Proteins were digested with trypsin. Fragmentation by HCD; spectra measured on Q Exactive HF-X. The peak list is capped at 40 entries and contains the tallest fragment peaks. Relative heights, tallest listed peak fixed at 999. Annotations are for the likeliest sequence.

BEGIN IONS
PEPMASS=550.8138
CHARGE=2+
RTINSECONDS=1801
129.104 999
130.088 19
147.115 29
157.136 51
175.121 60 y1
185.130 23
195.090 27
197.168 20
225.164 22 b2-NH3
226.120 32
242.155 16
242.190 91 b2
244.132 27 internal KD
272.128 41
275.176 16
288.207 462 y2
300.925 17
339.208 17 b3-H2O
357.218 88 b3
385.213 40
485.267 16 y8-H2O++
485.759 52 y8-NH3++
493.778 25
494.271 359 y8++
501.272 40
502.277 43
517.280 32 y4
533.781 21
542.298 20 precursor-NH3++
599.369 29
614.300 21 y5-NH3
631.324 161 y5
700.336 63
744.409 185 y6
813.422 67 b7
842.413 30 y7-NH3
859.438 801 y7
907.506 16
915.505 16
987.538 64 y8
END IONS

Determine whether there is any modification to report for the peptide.
None.

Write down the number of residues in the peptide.
Residues: 9.

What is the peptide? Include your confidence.
IKDINNDLR [99%]

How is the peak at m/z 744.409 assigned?
It is y6 at m/z 744.409: the last 6 residues (INNDLR), charge 1+.